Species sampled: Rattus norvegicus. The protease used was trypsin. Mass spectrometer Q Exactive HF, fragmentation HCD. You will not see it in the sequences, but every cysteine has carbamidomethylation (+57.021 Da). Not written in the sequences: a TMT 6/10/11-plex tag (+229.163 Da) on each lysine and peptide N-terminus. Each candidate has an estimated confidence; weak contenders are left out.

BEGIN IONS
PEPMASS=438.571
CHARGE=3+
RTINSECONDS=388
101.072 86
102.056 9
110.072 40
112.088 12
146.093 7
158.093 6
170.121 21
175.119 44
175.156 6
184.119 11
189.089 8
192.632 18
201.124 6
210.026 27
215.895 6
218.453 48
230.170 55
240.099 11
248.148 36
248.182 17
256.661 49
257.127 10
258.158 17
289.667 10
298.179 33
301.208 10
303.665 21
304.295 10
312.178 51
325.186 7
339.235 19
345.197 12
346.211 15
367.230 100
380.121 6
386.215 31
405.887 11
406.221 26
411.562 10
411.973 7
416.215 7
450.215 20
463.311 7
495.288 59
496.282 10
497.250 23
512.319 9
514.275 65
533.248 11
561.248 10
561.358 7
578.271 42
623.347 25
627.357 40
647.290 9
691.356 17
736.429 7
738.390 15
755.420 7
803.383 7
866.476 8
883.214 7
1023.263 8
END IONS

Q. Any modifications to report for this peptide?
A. Yes, list oxidation on M7.

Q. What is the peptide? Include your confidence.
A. HQQLQQM(+15.99)R (0.99)

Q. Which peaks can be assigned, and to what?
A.
101.072  immonium Q
110.072  immonium H
112.088  immonium R-NH3
158.093  y1-NH3+
175.119  y1+
184.119  b1++
230.170  tag ion
248.148  b2++
258.158  y2-CH4SO+
303.665  b3-NH3++
312.178  b3++
339.235  a1+
367.230  b1+
386.215  y3-CH4SO+
450.215  y3+
495.288  b2+
514.275  y4-CH4SO+
561.248  y4-NH3+
578.271  y4+
623.347  b3+
627.357  y5-CH4SO+
691.356  y5+
736.429  b4+
755.420  y6-CH4SO+